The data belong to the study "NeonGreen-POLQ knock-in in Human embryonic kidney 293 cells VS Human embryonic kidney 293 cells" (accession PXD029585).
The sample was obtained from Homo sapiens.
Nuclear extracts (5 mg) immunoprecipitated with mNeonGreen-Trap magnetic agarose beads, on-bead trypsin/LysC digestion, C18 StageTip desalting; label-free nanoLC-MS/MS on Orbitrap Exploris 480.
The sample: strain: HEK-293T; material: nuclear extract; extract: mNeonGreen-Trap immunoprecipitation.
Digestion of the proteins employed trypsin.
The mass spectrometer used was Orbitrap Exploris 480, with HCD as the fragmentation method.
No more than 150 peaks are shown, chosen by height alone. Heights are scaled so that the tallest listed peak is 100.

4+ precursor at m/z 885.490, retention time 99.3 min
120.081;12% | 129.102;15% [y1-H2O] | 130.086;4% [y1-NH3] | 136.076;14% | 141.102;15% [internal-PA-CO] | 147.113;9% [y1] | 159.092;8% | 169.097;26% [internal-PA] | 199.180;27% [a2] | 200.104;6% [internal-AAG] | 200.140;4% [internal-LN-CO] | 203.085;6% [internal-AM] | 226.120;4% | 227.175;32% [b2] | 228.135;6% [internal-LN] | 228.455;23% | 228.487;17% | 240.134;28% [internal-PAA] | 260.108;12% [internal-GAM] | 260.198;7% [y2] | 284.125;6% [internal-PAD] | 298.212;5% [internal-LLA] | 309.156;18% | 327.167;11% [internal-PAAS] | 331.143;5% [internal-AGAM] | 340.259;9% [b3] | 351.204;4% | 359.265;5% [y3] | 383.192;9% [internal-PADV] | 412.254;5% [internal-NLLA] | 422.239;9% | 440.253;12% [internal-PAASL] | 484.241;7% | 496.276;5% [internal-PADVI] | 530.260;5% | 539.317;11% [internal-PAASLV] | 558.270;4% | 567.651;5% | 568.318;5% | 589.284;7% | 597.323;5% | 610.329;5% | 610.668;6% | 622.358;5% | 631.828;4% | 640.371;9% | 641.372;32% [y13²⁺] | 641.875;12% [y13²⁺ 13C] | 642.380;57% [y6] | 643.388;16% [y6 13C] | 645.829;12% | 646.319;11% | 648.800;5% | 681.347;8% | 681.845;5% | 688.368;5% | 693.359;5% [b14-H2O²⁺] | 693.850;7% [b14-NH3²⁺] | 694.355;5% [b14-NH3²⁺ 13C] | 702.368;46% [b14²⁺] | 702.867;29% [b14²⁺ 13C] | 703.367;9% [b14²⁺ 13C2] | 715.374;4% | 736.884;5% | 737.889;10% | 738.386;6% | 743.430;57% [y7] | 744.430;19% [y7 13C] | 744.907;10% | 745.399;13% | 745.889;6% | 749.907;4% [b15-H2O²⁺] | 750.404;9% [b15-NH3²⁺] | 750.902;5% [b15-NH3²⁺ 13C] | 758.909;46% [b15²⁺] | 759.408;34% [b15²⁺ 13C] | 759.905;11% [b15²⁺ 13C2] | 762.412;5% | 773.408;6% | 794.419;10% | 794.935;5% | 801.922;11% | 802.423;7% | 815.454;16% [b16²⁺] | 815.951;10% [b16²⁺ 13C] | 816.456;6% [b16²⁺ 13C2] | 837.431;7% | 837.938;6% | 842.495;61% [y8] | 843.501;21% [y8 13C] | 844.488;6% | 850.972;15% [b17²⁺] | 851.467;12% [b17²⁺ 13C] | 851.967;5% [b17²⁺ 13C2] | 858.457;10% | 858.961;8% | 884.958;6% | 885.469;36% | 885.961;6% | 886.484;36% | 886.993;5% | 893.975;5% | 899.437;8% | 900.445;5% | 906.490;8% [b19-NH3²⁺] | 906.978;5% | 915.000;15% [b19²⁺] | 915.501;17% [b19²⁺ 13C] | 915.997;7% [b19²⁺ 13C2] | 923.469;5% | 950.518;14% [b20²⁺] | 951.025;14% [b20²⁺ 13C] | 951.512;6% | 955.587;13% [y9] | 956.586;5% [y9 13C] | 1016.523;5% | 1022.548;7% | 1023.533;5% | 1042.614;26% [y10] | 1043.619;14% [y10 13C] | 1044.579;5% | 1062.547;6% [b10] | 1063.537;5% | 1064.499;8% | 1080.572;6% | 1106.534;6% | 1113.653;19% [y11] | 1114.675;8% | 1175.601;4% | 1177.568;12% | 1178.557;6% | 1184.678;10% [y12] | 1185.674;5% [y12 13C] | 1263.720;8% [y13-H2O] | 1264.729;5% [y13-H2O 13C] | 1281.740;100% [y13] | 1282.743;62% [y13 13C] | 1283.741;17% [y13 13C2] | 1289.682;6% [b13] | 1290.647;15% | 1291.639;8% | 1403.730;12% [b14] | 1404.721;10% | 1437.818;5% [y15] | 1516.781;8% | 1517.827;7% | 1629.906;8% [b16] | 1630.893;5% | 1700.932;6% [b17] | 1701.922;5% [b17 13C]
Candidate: LLLADENGHVGGLNLLAAGAMAGVPAASLVTPADVIK (prob. 99%)
Calculated mass: 3537.9229 Da
Backbone bonds with an ion: 22 of 36
From protein: Electrogenic aspartate/glutamate antiporter SLC25A12, mitochondrial (SLC25A12, O75746)
Species: Homo sapiens
Neutral mass: 3537.931 Da
Order not shown by the fragments: A4-V10, G11-L13, A18-G19, M21-A22, G23-V24, P32-D34